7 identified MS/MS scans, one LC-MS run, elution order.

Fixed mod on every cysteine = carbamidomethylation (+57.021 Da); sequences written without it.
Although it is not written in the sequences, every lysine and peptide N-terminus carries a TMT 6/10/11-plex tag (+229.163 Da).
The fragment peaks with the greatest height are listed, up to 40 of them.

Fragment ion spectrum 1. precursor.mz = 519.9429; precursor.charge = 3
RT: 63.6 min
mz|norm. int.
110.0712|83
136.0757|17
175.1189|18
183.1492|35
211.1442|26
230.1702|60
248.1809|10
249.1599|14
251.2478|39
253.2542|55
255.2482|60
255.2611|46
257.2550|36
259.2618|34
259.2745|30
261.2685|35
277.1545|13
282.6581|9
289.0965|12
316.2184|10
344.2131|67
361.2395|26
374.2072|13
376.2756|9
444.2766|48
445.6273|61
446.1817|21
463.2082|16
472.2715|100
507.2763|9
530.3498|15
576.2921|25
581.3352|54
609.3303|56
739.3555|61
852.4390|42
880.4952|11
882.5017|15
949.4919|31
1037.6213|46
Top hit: NQHPLYICQR
Chance of being right: 0.99
Peak assignments: H immonium = 110.0712, Y immonium = 136.0757, y(1) = 175.1189, PL-CO internal = 183.1492, PL internal = 211.1442, tag ion = 230.1702, LY-CO internal = 249.1599, LY internal = 277.1545, CQ internal = 289.0965, a(1) = 316.2184, b(1) = 344.2131, PLY internal = 374.2072, a(2) = 444.2766, y(3)-NH3 = 446.1817, y(3) = 463.2082, b(2) = 472.2715, y(4) = 576.2921, a(3) = 581.3352, b(3) = 609.3303, y(5) = 739.3555, y(6) = 852.4390, y(7) = 949.4919

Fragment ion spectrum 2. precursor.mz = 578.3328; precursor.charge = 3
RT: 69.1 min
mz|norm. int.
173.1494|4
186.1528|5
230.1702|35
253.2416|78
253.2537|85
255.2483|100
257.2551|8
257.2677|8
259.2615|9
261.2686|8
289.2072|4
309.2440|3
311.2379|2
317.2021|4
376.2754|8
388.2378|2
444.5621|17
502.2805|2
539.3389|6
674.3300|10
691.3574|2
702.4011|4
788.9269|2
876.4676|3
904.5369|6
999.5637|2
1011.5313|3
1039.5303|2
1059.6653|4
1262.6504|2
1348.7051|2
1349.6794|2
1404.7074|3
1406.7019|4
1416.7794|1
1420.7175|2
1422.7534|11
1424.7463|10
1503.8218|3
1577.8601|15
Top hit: SANGDKYYK
Chance of being right: 0.90
Peak assignments: tag ion = 230.1702, a(1) = 289.2072, b(1) = 317.2021, y(1) = 376.2754, b(2) = 388.2378, b(3) = 502.2805, y(2) = 539.3389, b(5) = 674.3300, y(3) = 702.4011, y(4) = 1059.6653, y(8) = 1416.7794

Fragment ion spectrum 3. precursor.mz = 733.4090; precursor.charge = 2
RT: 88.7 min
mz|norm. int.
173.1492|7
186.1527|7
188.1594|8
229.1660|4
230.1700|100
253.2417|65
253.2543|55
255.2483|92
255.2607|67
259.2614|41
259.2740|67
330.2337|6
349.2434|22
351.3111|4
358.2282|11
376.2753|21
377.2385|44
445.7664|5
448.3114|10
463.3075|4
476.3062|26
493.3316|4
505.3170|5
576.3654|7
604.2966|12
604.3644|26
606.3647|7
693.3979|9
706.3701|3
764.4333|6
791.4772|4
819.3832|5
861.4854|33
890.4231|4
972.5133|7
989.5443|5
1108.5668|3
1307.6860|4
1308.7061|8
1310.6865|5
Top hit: QMDASGALSK
Chance of being right: 0.90
Peak assignments: tag ion = 230.1700, a(1) = 330.2337, b(1) = 358.2282, y(1) = 376.2753, y(2) = 463.3075, b(3) = 604.2966, y(6) = 791.4772, b(6) = 819.3832, b(7) = 890.4231

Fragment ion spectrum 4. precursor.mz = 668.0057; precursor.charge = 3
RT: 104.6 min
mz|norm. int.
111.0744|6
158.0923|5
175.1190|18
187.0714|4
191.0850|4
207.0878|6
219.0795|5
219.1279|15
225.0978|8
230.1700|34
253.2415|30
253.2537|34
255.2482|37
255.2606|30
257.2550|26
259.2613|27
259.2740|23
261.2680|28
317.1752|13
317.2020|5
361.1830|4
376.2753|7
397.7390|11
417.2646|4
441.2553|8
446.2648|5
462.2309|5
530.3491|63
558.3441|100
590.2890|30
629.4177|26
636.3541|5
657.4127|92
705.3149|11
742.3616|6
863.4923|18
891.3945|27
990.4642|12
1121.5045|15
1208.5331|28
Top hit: TGGLVHSMVWDQTGER
Chance of being right: 0.99
Peak assignments: y(1)-NH3 = 158.0923, y(1) = 175.1190, GE internal = 187.0714, SM-CO internal = 191.0850, HS-H2O internal = 207.0878, SM internal = 219.0795, HS internal = 225.0978, tag ion = 230.1700, y(3) = 361.1830, b(6)++ = 397.7390, a(3) = 417.2646, b(7)++ = 441.2553, y(4) = 462.2309, a(4) = 530.3491, b(4) = 558.3441, y(5) = 590.2890, a(5) = 629.4177, b(5) = 657.4127, y(6) = 705.3149, b(7)-H2O = 863.4923, y(7) = 891.3945, y(8) = 990.4642, y(9) = 1121.5045, y(10) = 1208.5331

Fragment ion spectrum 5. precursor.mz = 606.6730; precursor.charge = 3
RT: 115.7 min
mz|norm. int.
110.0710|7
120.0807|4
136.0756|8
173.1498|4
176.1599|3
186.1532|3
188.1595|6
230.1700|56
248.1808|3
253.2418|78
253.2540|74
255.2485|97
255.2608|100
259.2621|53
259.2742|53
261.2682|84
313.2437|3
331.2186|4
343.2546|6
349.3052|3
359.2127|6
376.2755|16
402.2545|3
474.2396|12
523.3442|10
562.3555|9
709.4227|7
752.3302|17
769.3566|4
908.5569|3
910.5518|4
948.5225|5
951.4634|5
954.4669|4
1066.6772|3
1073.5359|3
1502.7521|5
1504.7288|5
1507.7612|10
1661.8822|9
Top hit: EDYDKFWK
Chance of being right: 0.90
Peak assignments: F immonium = 120.0807, Y immonium = 136.0756, tag ion = 230.1700, a(1) = 331.2186, b(1) = 359.2127, y(1) = 376.2755, b(2) = 474.2396, y(2) = 562.3555, y(3) = 709.4227, b(4) = 752.3302, y(4) = 1066.6772

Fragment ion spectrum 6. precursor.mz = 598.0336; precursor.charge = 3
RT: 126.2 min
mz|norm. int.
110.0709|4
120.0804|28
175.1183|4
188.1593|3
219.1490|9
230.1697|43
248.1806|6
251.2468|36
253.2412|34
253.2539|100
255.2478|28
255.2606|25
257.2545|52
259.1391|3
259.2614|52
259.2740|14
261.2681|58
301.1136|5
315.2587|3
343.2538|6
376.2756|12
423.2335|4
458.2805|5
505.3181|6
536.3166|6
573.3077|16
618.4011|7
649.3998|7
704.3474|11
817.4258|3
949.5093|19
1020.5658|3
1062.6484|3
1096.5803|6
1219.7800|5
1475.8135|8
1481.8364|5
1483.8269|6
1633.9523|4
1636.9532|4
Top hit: IDDMIKLEK
Chance of being right: 0.90
Peak assignments: tag ion = 230.1697, a(1) = 315.2587, b(1) = 343.2538, y(1) = 376.2756, b(2) = 458.2805, y(2) = 505.3181, b(3) = 573.3077, y(3) = 618.4011, b(4) = 704.3474, b(5) = 817.4258, y(6) = 1219.7800

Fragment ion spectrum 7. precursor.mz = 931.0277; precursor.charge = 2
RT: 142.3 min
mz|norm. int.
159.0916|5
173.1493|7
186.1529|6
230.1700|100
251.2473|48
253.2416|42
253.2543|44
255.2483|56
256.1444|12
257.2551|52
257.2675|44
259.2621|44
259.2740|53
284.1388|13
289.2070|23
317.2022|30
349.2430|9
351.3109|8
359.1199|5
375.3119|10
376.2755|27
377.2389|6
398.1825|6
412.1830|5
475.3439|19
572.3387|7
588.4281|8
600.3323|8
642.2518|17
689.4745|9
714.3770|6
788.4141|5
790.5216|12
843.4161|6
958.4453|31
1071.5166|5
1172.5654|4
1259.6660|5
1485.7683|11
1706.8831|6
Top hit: SPWNEDITTIVK
Chance of being right: 0.99
Peak assignments: W immonium = 159.0916, tag ion = 230.1700, a(1) = 289.2070, b(1) = 317.2022, NED internal = 359.1199, y(1) = 376.2755, PWN internal = 398.1825, y(2) = 475.3439, a(3) = 572.3387, y(3) = 588.4281, b(3) = 600.3323, PWNED internal = 642.2518, y(4) = 689.4745, b(4) = 714.3770, y(5) = 790.5216, b(5) = 843.4161, b(6) = 958.4453, b(8) = 1172.5654, b(11) = 1485.7683

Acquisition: The sample was taken from Mytilus galloprovincialis. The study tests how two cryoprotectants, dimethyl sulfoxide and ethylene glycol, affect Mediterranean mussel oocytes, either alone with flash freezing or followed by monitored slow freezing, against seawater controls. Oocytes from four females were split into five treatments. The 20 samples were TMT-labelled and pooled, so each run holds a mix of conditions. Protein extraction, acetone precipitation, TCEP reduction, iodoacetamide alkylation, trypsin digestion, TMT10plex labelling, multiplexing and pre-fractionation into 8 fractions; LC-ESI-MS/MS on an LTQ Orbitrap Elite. Recorded for this sample: material: oocytes; multiplexed conditions: seawater control, DMSO 1.5 M, ethylene glycol 1.5 M, each cryoprotectant with flash freezing or monitored slow freezing; fraction: 5. Proteins were subjected to digestion with trypsin. Recorded on LTQ Orbitrap Elite.